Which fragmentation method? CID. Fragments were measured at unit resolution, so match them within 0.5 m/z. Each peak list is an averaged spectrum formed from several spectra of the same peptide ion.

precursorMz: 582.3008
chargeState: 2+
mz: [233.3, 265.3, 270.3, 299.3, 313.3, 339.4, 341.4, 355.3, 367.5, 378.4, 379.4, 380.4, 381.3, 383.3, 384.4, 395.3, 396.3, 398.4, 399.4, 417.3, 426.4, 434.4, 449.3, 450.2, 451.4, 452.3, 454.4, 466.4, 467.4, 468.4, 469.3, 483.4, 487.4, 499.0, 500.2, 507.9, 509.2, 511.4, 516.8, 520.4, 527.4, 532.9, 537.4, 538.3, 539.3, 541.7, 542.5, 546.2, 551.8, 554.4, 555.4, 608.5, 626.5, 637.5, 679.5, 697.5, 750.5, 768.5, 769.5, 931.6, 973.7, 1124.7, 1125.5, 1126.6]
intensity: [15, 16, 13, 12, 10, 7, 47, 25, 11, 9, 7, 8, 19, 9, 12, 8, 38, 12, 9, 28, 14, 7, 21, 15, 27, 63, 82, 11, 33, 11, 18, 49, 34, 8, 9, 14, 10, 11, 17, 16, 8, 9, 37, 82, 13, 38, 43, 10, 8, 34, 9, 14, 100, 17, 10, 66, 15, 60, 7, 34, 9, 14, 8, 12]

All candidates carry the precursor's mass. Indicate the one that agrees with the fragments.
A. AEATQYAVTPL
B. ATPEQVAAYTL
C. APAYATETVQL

ATPEQVAAYTL, option B. The b and y ion matches total 1 for A, 12 for B and 0 for C.

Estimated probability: 0.99
Ions assigned: 233.3 y2; 396.3 y3; 467.4 y4; 538.3 y5; 637.5 y6; 270.3 b3; 527.4 b5; 626.5 b6; 697.5 b7; 768.5 b8; 931.6 b9; 449.3 y4-H2O; 381.3 b4-H2O; 608.5 b6-H2O; 679.5 b7-H2O; 750.5 b8-H2O; 468.4 y4 13C; 539.3 y5 13C; 769.5 b8 13C